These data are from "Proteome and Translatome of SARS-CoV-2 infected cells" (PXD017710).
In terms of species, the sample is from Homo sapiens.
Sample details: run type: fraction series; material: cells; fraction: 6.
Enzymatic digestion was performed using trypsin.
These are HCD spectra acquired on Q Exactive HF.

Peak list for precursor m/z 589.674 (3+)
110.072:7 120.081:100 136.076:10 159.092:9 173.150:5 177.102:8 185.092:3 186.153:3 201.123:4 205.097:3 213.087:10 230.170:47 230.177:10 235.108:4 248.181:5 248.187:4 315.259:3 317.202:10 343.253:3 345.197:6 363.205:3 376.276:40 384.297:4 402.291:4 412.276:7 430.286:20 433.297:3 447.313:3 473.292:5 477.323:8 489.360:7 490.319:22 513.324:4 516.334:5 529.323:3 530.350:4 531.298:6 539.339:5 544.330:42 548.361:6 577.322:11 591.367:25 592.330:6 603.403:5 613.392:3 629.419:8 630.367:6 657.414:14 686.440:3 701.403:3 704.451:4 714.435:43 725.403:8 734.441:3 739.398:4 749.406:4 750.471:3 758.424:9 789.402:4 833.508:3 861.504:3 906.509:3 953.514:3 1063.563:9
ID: [+229.1629]-SINLGFSDLTNK[+229.1629]
Confidence: high
Mods: a TMT 6/10/11-plex tag on the N-terminus and a TMT 6/10/11-plex tag on K12
Molecular formula: C73[13C]8H133N17[15N]2O24
Matched intensity: 67%
Bonds covered: 10 of 11
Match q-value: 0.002
Peptide ends: one end was not made by the enzyme
Order not fixed by the main ion series: S7-D8
Ion assignments: immonium F 120.08, int. GF-CO 177.10, int. GF 205.10, cleaved tag 230.17, int. FS 235.11, b1 317.20, y1 376.28, a2 402.29, b2-H2O 412.28, b2 430.29, y2-NH3 473.29, y2 490.32, a3 516.33, b3 544.33, y3 591.37, a4 629.42, b4 657.41, y4-H2O 686.44, y4 704.45, b5 714.44, a6 833.51, b6 861.50, y6 906.51, b8 1063.56